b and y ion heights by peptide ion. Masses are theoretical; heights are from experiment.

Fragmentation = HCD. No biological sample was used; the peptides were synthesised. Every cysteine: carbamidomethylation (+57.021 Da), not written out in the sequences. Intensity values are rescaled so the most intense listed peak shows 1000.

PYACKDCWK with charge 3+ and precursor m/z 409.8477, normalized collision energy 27
147.113  170 y1
261.123  170 b2
304.628  20 y4++
332.160  100 b3
333.192  100 y2
368.160  60 b6++
368.676  30 y5++
448.175  20 b7++
448.691  430 y6++
484.210  710 y7++
492.191  50 b4
493.223  210 y3
565.742  1000 y8++
608.250  350 y4
736.345  250 y5
895.344  20 b7
896.375  240 y6
967.412  100 y7

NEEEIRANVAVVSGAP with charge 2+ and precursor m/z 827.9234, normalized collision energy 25
116.071  290 y1
187.108  160 y2
244.093  60 b2
244.129  70 y3
331.161  80 y4
430.230  50 y5
502.178  60 b4
528.259  140 b9++
563.778  670 b10++
613.312  1000 b11++
662.846  500 b12++
706.362  140 b13++
734.873  100 b14++
770.392  210 b15++
770.902  110 y15++
1055.512  120 b9
1126.549  230 b10
1225.617  340 b11
1324.686  170 b12
1468.739  60 b14
1539.776  110 b15

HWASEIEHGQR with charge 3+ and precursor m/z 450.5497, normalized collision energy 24
175.119  70 y1
249.133  490 y4++
303.178  50 y2
306.132  20 b5++
313.654  110 y5++
324.146  370 b2
360.199  500 y3
362.674  10 b6++
370.196  180 y6++
395.183  50 b3
434.717  40 y7++
478.233  270 y8++
482.215  30 b4
495.725  160 b8++
497.258  510 y4
513.752  1000 y9++
524.236  30 b9++
588.265  30 b10++
606.791  910 y10++
611.257  410 b5
626.300  330 y5
724.341  200 b6
739.385  90 y6
853.384  200 b7
868.427  40 y7
955.459  110 y8
1026.496  40 y9

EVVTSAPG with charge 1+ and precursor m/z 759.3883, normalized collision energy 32
173.092  1000 y2
229.118  930 b2
244.129  160 y3
328.187  470 b3
429.234  240 b4
516.266  60 b5
587.304  110 b6

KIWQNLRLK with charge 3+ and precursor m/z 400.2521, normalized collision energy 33
147.113  165 y1
242.186  114 b2
260.197  89 y2
265.195  25 y4++
322.216  38 y5++
386.245  63 y6++
416.298  316 y3
428.266  101 b3
470.280  76 b7++
479.285  329 y7++
526.822  25 b8++
529.382  405 y4
535.827  165 y8++
556.324  25 b4
643.425  975 y5
670.367  38 b5
771.484  1000 y6
957.563  278 y7

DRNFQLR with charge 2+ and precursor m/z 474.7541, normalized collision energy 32
175.119  260 y1
272.135  40 b2
288.203  50 y2
331.156  20 b5++
386.178  30 b3
416.262  60 y3
417.241  1000 y6++
533.247  50 b4
563.330  70 y4
661.305  100 b5
677.373  130 y5
774.389  50 b6

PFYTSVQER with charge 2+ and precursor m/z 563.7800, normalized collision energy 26
175.119  30 y1
245.128  540 b2
304.162  20 y2
408.192  150 b3
432.220  50 y3
441.719  10 y7++
509.239  50 b4
515.254  20 y8++
531.289  70 y4
596.271  20 b5
618.321  220 y5
719.368  440 y6
882.432  1000 y7
1029.500  290 y8

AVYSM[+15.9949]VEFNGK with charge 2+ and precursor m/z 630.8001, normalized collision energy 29
147.113  60 y1
171.113  570 b2
204.134  200 y2
318.177  280 y3
334.176  130 b3
420.700  160 y7++
421.208  100 b4
464.216  190 y8++
465.246  450 y4
545.747  520 y9++
568.244  60 b5
594.288  620 y5
595.282  130 y10++
667.312  30 b6
693.357  670 y6
796.355  20 b7
840.392  420 y7
927.424  1000 y8
1090.487  730 y9
1189.556  10 y10